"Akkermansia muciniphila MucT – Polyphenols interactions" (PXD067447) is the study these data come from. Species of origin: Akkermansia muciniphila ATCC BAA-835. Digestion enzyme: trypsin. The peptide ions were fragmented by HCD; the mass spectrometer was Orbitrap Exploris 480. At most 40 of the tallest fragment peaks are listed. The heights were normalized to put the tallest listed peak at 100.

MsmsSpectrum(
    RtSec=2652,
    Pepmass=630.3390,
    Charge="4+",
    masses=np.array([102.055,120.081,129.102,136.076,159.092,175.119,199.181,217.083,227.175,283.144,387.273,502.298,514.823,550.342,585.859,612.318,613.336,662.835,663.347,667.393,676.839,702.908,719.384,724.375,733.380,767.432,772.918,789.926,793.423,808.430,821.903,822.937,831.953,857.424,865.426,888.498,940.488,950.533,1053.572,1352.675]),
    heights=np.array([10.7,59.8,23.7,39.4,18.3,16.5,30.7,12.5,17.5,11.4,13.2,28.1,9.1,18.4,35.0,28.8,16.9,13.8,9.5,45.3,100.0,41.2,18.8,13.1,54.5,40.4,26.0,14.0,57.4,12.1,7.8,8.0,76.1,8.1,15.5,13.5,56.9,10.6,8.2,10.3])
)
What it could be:
1) SEELKHILSGEEIIFYQDLVR | 0.99
Elemental formula: C114H180N28O36
Monoisotopic mass: 2517.3115 Da
Share of listed intensity explained: 56%
Bond coverage: 10 of 20
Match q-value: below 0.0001
Protein: ATPase associated with various cellular activities AAA_3 (Amuc_2119, B2UPQ0)
Location: 211-231
Organism: Akkermansia muciniphila
Measured neutral mass: 2517.327 Da
Fragment assignments:
| m/z | ion |
|---|---|
| 175.119 | y1 |
| 387.273 | y3 |
| 502.298 | y4 |
| 793.423 | y6 |
| 940.488 | y7 |
| 1053.572 | y8 |
| 217.083 | b2 |
| 950.533 | b8 |
| 612.318 | b11^2+ |
| 1352.675 | b12 |
| 676.839 | b12^2+ |
| 733.380 | b13^2+ |
| 789.926 | b14^2+ |
| 613.336 | y5-17 |
| 199.181 | internal IL-28 |
| 227.175 | internal IL |
| 102.055 | Imm-E |
| 120.081 | Imm-F |
| 136.076 | Imm-Y |